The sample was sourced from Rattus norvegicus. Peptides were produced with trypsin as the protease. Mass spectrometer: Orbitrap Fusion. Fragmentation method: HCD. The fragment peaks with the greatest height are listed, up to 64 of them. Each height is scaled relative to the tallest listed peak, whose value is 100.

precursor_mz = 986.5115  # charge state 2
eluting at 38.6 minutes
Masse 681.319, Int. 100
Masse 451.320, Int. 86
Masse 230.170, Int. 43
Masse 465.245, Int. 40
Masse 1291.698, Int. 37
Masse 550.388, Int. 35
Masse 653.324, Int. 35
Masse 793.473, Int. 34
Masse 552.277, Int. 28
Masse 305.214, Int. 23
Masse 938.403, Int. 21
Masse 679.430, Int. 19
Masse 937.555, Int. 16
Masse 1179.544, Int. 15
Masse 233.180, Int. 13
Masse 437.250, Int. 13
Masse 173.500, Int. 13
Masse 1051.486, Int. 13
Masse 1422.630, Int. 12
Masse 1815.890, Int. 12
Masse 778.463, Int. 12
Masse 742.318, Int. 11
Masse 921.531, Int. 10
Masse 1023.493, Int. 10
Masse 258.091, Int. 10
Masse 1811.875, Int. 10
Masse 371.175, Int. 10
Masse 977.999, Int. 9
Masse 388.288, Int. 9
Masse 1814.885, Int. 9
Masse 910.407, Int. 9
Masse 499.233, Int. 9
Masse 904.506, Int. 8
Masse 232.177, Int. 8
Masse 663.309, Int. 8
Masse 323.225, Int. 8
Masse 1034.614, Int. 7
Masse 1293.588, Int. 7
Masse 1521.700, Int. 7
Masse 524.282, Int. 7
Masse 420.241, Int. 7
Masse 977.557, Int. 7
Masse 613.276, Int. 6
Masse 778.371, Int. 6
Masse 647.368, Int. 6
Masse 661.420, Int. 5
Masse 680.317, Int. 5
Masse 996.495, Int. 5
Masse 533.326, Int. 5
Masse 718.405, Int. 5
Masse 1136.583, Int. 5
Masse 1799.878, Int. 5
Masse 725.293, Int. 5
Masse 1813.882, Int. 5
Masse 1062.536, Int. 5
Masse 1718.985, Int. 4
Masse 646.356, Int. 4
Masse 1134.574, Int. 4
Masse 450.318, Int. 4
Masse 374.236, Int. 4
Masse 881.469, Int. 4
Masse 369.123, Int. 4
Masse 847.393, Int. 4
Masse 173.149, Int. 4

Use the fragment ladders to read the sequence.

In neutral form, the 2+ precursor at m/z 986.5115 has a mass of 1971.008 Da.

In the y series, reading runs from the C-terminus and begins at water plus a proton (19.018):
y1 451.320: +432.302 = K(+304.21)
y2 550.388: +99.068 = V
y3 679.430: +129.042 = E
y4 793.473: +114.043 = N
y5 921.531: +128.058 = Q
y6 1034.614: +113.083 = L/I
y8 1291.698: +257.084 = a gap (could be C(+57.02) + P, or E + Q, in either order)
From the final y ion to the whole peptide (MH+): 680.32 = an unassigned stretch

Reading from the N-terminal end, the b series starts at a proton (1.007):
b1 465.245: +464.238 = C(+57.02) with the terminal +304.21
b2 552.277: +87.032 = S
b3 681.319: +129.042 = E
b4 778.371: +97.052 = P
b5 938.403: +160.032 = C(+57.02)
b6 1051.486: +113.083 = L/I
b7 1179.544: +128.058 = Q
b8 1293.588: +114.044 = N
b9 1422.630: +129.042 = E
b10 1521.700: +99.070 = V
From the last b ion to the whole peptide (MH+ - H2O): 432.31 = K(+304.21)

The matched peptide reads (tmtpro)-C(cam)SEPC(cam)LQNEVK(tmtpro) and has a calculated mass of 1971.005 Da. Note that the steps do not separate L from I.

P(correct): 99%
Matched peaks: internal-PC(cam) = 258.091, tag ion = 305.214, internal-PC(cam)L = 371.175, a1 = 437.250, y1 = 451.320, b1 = 465.245, internal-PC(cam)LQ = 499.233, a2 = 524.282, y2 = 550.388, b2 = 552.277, internal-PC(cam)LQN = 613.276, y8++ = 646.356, a3 = 653.324, y3-H2O = 661.420, b3-H2O = 663.309, y3 = 679.430, b3 = 681.319, internal-PC(cam)LQNE = 742.318, b4 = 778.371, y4 = 793.473, y5-NH3 = 904.506, a5 = 910.407, y5 = 921.531, b5 = 938.403, p-NH3++ = 977.999, a6 = 1023.493, y6 = 1034.614, b6 = 1051.486, b7 = 1179.544, y8 = 1291.698, b8 = 1293.588, b9 = 1422.630, b10 = 1521.700